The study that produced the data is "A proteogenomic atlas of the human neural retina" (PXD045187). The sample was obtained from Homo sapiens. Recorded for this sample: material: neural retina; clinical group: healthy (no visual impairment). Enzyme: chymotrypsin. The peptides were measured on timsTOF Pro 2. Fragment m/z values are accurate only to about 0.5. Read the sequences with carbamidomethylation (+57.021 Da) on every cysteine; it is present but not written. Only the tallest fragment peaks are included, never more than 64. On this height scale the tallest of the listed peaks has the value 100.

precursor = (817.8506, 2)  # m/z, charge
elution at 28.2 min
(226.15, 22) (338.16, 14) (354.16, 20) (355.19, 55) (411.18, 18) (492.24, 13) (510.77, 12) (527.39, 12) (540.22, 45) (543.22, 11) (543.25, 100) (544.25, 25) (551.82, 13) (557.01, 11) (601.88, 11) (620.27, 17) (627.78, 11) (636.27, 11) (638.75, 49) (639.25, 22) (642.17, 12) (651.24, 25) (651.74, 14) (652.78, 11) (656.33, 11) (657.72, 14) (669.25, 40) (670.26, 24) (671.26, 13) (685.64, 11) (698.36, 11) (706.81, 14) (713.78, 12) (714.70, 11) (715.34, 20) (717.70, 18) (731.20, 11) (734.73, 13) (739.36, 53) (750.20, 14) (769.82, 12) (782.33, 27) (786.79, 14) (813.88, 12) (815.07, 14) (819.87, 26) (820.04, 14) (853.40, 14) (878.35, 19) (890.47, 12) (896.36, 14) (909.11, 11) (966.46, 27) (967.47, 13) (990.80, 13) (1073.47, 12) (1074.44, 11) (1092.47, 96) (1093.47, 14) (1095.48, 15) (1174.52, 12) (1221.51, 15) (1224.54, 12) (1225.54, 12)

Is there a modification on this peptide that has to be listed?
Negative.

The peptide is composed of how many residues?
Length: 15 residues.

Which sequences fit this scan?
GMPQEPVNIEEGDGY
Assignment confidence: 0.99

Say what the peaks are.
y3 (354.16), y4 (411.18), y5 (540.22), y6 (669.25), y7 (782.33), y8 (896.36), y10 (1092.47), y11 (1221.51), b5 (543.25), b7 (739.36), b8 (853.40), b9 (966.46), b10 (1095.48), b11 (1224.54), y6-H2O (651.24), y8-H2O (878.35), b5 isotope (544.25), b9 isotope (967.47), y10 isotope (1093.47)

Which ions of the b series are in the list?
b5, b7, b8, b9, b10 and b11.

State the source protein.
Ankyrin-2 (ANK2, Q01484), residues 3922 to 3936.